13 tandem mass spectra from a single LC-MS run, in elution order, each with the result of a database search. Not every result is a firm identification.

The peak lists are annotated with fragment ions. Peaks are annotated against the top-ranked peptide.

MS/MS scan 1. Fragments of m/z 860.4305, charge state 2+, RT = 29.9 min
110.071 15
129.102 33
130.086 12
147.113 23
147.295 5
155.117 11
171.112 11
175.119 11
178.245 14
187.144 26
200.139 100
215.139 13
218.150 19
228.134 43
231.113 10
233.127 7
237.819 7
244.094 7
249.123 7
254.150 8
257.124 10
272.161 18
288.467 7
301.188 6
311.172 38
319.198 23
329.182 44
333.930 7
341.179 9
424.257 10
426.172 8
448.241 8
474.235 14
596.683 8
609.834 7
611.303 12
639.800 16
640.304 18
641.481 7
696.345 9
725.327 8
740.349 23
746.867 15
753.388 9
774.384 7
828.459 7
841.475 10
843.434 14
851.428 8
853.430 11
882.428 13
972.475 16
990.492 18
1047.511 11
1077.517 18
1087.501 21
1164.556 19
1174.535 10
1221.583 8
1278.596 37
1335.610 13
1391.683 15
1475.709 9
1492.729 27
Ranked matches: unknown
Observed mass: 1718.846 Da

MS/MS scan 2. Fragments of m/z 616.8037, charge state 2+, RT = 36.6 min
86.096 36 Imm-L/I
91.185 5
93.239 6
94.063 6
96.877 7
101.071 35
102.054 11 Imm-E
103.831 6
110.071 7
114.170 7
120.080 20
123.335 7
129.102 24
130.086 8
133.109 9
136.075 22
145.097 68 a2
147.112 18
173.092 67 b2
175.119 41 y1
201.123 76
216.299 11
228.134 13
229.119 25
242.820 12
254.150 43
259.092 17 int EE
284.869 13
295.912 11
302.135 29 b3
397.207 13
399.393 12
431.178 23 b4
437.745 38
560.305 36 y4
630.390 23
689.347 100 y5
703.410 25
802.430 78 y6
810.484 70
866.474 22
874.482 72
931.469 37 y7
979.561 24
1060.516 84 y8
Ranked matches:
#1 TAEEIEE(+14.02)LER | 0.45
#2 TAEEIEELE(+14.02)R | 0.45
Observed mass: 1231.593 Da

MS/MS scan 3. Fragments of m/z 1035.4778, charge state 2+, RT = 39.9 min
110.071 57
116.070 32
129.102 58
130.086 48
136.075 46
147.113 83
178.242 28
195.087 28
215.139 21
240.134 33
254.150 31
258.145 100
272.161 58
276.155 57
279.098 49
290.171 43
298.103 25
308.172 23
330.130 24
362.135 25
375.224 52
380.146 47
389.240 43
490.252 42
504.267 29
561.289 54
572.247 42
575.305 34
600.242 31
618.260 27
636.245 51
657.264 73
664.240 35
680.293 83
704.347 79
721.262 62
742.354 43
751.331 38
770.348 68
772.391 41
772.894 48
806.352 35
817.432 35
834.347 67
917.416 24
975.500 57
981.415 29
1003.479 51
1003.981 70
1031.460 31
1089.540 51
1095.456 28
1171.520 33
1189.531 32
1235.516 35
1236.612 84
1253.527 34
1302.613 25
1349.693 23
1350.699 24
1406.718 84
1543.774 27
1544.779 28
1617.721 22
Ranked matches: no confident match
Observed mass: 2068.941 Da

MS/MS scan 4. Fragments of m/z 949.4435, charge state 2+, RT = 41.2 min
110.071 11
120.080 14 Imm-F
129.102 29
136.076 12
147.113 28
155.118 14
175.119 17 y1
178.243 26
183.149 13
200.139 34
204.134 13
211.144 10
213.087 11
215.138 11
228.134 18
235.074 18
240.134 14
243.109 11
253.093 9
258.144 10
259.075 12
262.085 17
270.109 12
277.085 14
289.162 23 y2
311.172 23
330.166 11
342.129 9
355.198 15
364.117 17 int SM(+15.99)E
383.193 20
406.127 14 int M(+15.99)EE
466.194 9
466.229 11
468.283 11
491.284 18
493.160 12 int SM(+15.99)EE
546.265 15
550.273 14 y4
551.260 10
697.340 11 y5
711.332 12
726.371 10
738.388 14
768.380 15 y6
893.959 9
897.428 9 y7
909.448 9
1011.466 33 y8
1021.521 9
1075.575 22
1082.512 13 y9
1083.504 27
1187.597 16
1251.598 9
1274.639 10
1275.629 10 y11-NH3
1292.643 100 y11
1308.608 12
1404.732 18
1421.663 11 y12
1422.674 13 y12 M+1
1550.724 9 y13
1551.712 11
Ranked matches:
#1 ISM(+15.99)EEPLANQ(+0.98)AFFNNR | 0.90
#2 ISM(+15.99)EEPLAN(+0.98)QAFFNNR | 0.05
Calculated monoisotopic mass: 1896.8676 Da; Observed mass: 1896.872 Da; Order not shown by the fragments: I1-M3, P6-L7, F13-N14

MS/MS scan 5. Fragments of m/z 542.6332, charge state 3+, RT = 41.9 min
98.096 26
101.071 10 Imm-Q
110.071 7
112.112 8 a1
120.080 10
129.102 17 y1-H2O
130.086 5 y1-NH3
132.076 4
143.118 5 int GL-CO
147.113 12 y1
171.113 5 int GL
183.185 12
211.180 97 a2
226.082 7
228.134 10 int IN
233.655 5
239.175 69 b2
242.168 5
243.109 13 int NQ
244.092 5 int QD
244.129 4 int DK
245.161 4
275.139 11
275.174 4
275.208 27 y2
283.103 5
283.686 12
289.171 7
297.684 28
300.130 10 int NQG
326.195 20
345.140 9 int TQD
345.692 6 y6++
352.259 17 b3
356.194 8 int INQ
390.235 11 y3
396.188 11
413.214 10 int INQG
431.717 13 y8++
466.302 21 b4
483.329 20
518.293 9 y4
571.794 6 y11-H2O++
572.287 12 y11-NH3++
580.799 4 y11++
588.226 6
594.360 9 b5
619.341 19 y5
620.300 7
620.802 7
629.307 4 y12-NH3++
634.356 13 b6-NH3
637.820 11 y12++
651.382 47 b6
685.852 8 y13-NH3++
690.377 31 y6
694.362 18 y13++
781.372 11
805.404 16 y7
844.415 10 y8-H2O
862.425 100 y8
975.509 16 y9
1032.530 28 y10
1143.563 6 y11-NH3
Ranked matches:
#1 (+26.02)-IVINQGLGDATQDKK | 0.85
Calculated monoisotopic mass: 1624.8784 Da; Observed mass: 1624.878 Da; Order not shown by the fragments: I1-V2

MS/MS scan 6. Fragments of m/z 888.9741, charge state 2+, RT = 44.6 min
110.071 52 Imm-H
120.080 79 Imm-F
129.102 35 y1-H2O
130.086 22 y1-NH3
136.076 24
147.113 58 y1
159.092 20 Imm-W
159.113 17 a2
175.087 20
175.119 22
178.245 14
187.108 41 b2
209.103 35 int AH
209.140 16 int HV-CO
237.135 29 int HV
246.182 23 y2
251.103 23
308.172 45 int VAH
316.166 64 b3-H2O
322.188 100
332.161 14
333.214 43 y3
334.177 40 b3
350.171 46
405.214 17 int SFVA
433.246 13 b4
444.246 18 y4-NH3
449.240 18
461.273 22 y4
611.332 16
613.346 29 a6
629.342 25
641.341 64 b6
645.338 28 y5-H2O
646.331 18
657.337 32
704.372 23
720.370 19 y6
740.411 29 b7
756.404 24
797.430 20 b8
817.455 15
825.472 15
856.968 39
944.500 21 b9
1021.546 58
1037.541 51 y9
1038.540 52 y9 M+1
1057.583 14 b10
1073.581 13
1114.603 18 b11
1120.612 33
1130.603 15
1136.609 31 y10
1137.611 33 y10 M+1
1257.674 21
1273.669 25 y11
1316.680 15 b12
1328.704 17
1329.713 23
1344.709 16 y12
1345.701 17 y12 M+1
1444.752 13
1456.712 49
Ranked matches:
#1 VSFVAHVGFLGW(+15.99)QSVK | 0.75
Observed mass: 1775.934 Da

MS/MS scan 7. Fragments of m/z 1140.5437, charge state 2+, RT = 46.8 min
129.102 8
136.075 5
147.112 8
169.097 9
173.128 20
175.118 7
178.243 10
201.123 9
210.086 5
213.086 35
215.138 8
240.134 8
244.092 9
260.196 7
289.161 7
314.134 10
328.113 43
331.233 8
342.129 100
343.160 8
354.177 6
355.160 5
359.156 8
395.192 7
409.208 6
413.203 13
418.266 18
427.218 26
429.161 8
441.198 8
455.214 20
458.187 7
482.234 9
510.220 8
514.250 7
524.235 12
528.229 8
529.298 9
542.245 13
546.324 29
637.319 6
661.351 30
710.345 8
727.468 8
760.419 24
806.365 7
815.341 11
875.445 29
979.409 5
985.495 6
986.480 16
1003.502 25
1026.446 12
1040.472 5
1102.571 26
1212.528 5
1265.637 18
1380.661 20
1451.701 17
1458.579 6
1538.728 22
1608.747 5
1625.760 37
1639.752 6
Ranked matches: unknown
Observed mass: 2279.073 Da

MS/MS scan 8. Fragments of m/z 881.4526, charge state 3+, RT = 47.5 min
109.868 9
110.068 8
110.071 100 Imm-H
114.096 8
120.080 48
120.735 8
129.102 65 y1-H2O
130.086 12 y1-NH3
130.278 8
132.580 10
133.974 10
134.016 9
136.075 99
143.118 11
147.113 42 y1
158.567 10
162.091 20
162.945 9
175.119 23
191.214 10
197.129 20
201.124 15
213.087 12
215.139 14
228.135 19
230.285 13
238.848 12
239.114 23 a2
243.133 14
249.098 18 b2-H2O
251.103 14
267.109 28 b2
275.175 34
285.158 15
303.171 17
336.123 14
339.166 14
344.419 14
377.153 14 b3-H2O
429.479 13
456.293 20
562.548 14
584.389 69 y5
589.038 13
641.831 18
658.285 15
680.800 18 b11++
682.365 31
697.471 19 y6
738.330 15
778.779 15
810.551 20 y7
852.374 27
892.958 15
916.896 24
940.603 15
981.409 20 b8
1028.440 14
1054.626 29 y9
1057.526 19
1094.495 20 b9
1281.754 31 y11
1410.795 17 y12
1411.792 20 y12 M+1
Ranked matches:
#1 HEQGWVDELHENLDELIPAIRK with an M+1 precursor | 0.99
Calculated monoisotopic mass: 2640.3296 Da; Observed mass: 2641.336 Da (M+1 peak); Order not shown by the fragments: H1-E2, Q3-E8, N12-L13, D14-E15, P18-R21

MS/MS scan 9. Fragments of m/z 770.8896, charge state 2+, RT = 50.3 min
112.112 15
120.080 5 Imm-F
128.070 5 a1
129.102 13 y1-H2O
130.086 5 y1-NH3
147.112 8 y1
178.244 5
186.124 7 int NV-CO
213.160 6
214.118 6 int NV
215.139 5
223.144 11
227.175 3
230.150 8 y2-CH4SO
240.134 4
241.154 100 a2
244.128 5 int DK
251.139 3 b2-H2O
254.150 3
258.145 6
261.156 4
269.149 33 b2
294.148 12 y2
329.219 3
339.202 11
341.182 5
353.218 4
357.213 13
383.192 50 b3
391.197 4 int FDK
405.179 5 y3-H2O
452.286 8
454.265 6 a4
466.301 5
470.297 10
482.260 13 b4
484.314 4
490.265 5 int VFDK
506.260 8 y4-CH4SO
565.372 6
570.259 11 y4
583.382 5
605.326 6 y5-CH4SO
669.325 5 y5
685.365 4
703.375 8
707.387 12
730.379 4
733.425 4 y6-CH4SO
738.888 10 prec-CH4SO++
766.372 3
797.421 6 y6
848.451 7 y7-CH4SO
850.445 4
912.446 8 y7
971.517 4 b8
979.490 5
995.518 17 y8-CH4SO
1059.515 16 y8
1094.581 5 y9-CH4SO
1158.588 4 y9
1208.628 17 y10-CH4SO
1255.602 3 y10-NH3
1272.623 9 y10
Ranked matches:
#1 (+26.02)-EINVFDKVFEM(+15.99)K | 0.90
Calculated monoisotopic mass: 1539.7643 Da; Observed mass: 1539.765 Da; Order not shown by the fragments: E1-I2, F9-E10

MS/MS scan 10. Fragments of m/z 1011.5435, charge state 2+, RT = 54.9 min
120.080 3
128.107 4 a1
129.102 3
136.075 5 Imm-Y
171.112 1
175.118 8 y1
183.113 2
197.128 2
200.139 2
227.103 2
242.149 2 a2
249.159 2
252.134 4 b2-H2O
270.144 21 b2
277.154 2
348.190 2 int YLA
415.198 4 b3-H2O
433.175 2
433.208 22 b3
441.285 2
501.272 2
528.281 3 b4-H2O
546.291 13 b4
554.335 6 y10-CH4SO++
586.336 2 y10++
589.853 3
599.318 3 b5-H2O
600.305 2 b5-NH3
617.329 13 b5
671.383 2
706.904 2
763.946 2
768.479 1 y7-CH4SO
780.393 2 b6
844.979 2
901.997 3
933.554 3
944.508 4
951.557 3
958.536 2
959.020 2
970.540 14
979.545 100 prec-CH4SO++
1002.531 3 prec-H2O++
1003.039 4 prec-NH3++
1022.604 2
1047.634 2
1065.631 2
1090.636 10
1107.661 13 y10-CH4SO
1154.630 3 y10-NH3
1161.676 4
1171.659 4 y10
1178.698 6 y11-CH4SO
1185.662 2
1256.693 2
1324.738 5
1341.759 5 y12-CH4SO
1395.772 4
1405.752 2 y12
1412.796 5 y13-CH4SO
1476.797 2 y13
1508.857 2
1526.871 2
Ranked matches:
#1 (+42.01)-INYLAYAPEIAAVM(+15.99)LRR | 0.35
Observed mass: 2021.072 Da

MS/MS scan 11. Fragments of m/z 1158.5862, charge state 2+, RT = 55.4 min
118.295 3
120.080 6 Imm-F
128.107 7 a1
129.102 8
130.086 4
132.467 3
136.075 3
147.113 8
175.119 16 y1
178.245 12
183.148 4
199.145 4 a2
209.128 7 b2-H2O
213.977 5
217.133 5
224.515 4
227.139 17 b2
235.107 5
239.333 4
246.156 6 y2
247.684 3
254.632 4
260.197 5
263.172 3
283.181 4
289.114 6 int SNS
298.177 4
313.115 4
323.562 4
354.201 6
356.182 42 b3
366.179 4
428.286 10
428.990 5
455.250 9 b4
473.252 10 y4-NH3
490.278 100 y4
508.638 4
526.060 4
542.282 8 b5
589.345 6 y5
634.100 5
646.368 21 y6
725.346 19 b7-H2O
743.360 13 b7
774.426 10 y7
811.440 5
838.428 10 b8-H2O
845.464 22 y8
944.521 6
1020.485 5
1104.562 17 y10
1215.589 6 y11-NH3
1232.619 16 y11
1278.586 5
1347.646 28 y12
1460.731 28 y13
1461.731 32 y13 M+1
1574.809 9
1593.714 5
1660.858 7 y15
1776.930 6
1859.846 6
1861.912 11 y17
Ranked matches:
#1 (+42.01)-LAEVSNSIIDQC(+57.02)VAQGVPFAR | 0.90
Calculated monoisotopic mass: 2315.1580 Da; Observed mass: 2315.158 Da; Order not shown by the fragments: L1-A2, C12-V13, P18-F19

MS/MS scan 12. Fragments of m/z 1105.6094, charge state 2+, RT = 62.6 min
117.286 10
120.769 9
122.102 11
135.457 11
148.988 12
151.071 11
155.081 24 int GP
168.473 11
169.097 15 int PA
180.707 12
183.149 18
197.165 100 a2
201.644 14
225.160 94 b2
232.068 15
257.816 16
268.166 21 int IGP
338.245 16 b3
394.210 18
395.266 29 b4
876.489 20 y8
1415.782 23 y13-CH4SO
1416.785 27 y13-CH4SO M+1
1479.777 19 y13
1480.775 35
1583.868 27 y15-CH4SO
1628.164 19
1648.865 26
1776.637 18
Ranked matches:
#1 (+26.02)-VVIGPAPAPITEYELM(+15.99)IAGVK | 0.40
Observed mass: 2209.204 Da

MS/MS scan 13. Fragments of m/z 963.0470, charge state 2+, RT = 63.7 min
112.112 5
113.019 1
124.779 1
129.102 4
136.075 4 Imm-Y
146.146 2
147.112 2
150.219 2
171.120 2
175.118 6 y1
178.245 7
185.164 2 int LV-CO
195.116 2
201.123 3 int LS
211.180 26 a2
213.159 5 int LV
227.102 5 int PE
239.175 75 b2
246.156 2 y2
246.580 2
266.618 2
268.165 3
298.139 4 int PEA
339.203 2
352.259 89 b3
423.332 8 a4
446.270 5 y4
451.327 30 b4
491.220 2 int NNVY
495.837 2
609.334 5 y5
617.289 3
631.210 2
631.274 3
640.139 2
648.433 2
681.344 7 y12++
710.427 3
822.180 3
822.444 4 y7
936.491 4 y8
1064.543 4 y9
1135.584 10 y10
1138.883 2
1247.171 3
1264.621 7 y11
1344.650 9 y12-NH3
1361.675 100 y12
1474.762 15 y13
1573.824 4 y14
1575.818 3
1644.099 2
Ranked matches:
#1 (+26.02)-VLLVLPEAQNNVYLSAR | 0.85
Calculated monoisotopic mass: 1924.0782 Da; Observed mass: 1924.079 Da; Order not shown by the fragments: V1-L2, N11-V12, L14-S15

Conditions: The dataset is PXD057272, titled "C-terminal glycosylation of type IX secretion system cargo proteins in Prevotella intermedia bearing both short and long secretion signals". The sample was sourced from Prevotella intermedia ATCC 25611 = DSM 20706. The proteins underwent trypsin digestion. Acquisition instrument: Orbitrap Fusion Lumos.